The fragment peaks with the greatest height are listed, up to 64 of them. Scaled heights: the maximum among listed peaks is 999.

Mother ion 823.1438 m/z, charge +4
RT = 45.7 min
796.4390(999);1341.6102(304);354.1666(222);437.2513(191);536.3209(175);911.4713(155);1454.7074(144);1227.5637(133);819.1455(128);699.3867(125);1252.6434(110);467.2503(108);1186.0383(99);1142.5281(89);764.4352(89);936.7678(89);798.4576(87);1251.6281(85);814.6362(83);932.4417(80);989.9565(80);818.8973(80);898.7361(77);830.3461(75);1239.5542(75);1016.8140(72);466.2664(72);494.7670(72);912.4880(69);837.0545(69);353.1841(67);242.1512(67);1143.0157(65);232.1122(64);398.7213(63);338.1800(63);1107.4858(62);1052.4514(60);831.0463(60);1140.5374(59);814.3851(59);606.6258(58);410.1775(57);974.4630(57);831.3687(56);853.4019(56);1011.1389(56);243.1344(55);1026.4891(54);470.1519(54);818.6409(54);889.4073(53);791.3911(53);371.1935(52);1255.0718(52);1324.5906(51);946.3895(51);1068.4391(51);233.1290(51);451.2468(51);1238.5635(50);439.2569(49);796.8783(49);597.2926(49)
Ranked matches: {"QIELLGQHSASFDSAGGHLNSNDDPYVVYR": "secure, 99%"}
Formula: C143H213N41O49
Mass error: +0.8 ppm
Bonds covered: 18 of 29
Species: Gibberella zeae
Residues the ladder does not order: Q1-I2, L4-H8, A10-F12, S14-A15, G16-H18, Y29-R30
Fragment matches: 796.44 = y6, 1341.61 = y11, 354.17 = b3-NH3, 437.25 = y3, 536.32 = y4, 911.47 = y7, 1454.71 = y12, 1227.56 = y10, 819.15 = prec-NH3++++ isotope, 699.39 = y5, 467.25 = b4-NH3, 1186.04 = y22++, 1142.53 = y21++, 764.44 = b7-H2O, 932.44 = y17++, 989.96 = y18++, 818.90 = prec-NH3++++, 1016.81 = y28+++, 466.27 = b4-H2O, 494.77 = b9-H2O++, 353.18 = b3-H2O, 242.15 = b2, 398.72 = y6++, 338.18 = y2, 1140.54 = y9, 410.18 = int GQHS, 853.40 = y15++, 243.13 = int IE, 1026.49 = y8, 818.64 = prec-H2O++++, 371.19 = b3, 1324.59 = y11-NH3, 451.25 = b8-H2O++, 1238.56 = b24-H2O++

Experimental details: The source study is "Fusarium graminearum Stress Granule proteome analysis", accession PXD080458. The sample comes from Fusarium graminearum. Sample details: extract: stress granule-enriched fraction. Proteolytic enzyme: trypsin. Data were collected on Q Exactive.